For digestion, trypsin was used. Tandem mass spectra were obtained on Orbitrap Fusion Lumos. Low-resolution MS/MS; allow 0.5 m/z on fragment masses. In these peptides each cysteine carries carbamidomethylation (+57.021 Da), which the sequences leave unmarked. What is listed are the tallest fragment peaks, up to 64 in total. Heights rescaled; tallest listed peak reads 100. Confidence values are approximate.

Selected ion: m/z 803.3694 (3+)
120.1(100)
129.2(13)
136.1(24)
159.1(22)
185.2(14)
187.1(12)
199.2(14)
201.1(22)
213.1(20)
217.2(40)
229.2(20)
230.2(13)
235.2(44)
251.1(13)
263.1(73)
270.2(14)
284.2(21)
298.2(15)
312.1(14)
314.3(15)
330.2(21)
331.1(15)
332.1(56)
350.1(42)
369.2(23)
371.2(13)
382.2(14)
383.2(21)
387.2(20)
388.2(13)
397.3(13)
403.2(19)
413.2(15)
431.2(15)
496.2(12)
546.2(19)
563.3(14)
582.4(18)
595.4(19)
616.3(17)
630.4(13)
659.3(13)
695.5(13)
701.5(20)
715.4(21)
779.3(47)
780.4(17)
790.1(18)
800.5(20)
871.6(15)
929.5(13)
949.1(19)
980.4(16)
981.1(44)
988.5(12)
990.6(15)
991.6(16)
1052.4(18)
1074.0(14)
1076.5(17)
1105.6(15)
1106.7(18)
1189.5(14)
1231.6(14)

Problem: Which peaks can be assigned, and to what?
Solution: 120.1 -> imm(F) | 263.1 -> b2 | 332.1 -> b3-H2O or y3-NH3 | 779.3 -> y7 | 235.2 -> a2 | 350.1 -> b3 | 136.1 -> imm(Y) | 595.4 -> y10++ | 790.1 -> y13++ | 1052.4 -> y9 | 1106.7 -> b9 | 780.4 -> y7 isotope | 980.4 -> y16++ | 871.6 -> y14++ | 431.2 -> b4-H2O | 1074.0 -> y18++ | 1189.5 -> y10 | 129.2 -> y1-H2O | 496.2 -> y4

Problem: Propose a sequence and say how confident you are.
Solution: FDSVSMYYLLHCLPGEM[Oxidation]TTK [99%]

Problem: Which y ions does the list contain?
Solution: y4, y7, y9, y10, y13, y14, y16 and y18.

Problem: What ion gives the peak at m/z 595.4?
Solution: m/z 595.4 is due to y10++, that is, the last 10 residues (HCLPGEMTTK), charge 2+.